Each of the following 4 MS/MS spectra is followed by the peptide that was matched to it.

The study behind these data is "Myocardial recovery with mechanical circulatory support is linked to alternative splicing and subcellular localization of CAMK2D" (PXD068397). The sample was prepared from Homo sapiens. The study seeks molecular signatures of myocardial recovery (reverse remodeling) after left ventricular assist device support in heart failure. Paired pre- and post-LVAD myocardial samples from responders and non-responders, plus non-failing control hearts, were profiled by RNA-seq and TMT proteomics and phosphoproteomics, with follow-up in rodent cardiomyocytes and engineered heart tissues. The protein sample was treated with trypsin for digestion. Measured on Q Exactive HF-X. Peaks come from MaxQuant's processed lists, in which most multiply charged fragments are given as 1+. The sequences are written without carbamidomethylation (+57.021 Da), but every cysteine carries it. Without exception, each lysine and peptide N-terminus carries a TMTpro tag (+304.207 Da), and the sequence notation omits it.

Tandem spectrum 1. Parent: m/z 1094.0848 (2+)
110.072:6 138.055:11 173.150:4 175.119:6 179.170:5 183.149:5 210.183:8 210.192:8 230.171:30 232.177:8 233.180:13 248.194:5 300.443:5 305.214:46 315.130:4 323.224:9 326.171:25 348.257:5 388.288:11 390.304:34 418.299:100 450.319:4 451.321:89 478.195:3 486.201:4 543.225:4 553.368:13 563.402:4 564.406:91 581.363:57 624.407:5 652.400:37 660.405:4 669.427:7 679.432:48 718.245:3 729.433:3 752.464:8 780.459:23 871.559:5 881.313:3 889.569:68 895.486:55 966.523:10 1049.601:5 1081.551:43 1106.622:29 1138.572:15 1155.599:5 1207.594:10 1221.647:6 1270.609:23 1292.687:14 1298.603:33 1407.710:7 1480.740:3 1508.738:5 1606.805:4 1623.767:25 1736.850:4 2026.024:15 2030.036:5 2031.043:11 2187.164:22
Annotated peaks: 451.321: y1, 564.406: y2, 679.432: y3, 889.569: y5, 1049.601: y6, 1106.622: y7, 1221.647: y8, 1292.687: y9, 1407.710: y10, 1606.805: y12, 418.299: b1, 581.363: b2, 652.400: b3, 780.459: b4, 895.486: b5, 966.523: b6, 1081.551: b7, 1138.572: b8, 1298.603: b9, 1508.738: b11, 1623.767: b12, 1736.850: b13, 871.559: y5-H2O, 390.304: a1, 553.368: a2, 624.407: a3, 752.464: a4, 1270.609: a9, 1480.740: a11, 2187.164: p, 315.130: int. AQD, 326.171: int. PID, 478.195: int. YAQD, 486.201: int. CPID, 305.214: tag ion
Matches: {"LYAQDADGCPIDIK": "99%"}
Modified residues: only the fixed ones
Intensity explained: 82%
Source protein: Filamin-C (FLNC, Q14315)

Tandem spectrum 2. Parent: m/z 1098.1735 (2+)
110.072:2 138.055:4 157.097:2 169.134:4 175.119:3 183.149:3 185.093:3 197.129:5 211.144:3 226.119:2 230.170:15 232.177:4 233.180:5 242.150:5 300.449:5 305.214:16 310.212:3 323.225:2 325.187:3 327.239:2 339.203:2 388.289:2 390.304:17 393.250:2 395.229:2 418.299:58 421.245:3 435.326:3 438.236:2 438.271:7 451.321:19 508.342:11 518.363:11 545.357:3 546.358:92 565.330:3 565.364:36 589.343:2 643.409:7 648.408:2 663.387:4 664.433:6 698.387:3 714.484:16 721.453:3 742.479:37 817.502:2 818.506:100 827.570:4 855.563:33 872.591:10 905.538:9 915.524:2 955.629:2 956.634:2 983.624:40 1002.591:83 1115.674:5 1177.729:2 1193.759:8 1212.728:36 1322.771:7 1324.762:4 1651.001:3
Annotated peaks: 451.321: y1, 508.342: y2, 565.364: y3, 664.433: y4, 721.453: y5, 818.506: y6, 905.538: y7, 1002.591: y8, 1115.674: y9, 1212.728: y10, 418.299: b1, 546.358: b2, 643.409: b3, 742.479: b4, 855.563: b5, 983.624: b6, 1193.759: b8, 1322.771: y11-H2O, 390.304: a1, 518.363: a2, 714.484: a4, 827.570: a5, 955.629: a6, 157.097: int. GV, 169.134: int. PV-CO, 183.149: int. PL-CO, 185.093: int. PS, 197.129: int. PV, 211.144: int. PL, 226.119: int. QP, 242.150: int. LQ, 310.212: int. PVL, 325.187: int. QPV, 339.203: int. LQP, 395.229: int. PLPS, 438.236: int. PSPGV, 438.271: int. QPVL, 648.408: int. PVLQPL, 305.214: tag ion, 956.634: a6 isotope
Matches: {"LQPVLQPLPSPGVGGK": "99%"}
Modified residues: only the fixed ones
Intensity explained: 89%
Source protein: Collagen alpha-3(VI) chain (COL6A3, P12111)

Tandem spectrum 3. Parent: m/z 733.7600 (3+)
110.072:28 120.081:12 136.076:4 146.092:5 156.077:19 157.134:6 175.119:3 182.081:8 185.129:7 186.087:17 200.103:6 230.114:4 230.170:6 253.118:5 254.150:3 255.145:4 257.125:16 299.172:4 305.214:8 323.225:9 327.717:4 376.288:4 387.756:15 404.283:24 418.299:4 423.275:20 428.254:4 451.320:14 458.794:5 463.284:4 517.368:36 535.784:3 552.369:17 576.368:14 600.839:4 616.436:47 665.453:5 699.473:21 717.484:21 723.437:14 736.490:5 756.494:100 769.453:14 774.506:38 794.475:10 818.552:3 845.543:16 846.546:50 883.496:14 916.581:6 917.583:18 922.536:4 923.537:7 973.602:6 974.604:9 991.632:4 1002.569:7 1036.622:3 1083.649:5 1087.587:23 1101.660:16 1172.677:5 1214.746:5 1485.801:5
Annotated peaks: 451.320: y1, 552.369: y2, 665.453: y3, 736.490: y4, 463.284: b2, 576.368: b3, 723.437: b4, 794.475: b5, 922.536: b6, 120.081: imm F, 305.214: tag ion
Matches: {"SALFAQLNQGEAITK": "90%"}
Modified residues: only the fixed ones
Intensity explained: 13%
Source protein: Adenylyl cyclase-associated protein 2 (CAP2, P40123)

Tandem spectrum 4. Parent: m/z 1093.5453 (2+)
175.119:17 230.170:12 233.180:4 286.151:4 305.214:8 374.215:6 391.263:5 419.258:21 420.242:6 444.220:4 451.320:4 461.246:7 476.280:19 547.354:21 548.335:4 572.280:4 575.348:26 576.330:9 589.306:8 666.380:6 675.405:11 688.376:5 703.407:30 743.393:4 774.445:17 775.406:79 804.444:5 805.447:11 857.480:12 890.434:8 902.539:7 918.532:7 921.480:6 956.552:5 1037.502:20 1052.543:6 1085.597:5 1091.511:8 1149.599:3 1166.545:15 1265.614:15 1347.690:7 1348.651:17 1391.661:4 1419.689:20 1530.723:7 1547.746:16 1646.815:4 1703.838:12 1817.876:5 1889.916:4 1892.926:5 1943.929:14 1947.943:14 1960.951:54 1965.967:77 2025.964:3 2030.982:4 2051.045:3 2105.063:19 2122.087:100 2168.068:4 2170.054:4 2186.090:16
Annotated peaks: 175.119: y1, 374.215: y3, 461.246: y4, 589.306: y5, 688.376: y6, 775.406: y7, 890.434: y8, 1037.502: y9, 1166.545: y10, 1265.614: y11, 419.258: b1, 476.280: b2, 575.348: b3, 703.407: b4, 774.445: b5, 921.480: b6, 1149.599: b8, 286.151: y2-NH3, 444.220: y4-NH3, 572.280: y5-NH3, 1348.651: y12-CH4SO, 1419.689: y13-CH4SO, 1547.746: y14-CH4SO, 1646.815: y15-CH4SO, 1703.838: y16-CH4SO, 857.480: b6-CH4SO, 956.552: b7-CH4SO, 1085.597: b8-CH4SO, 1347.690: b10-CH4SO, 391.263: a1, 547.354: a3, 2186.090: p, 305.214: tag ion
Matches: {"NGVQAM[Oxidation]VEFDSVQSAQR": "99%"}
Modified residues: oxidation on M6
Intensity explained: 52%
Source protein: Heterogeneous nuclear ribonucleoprotein L (HNRNPL, P14866)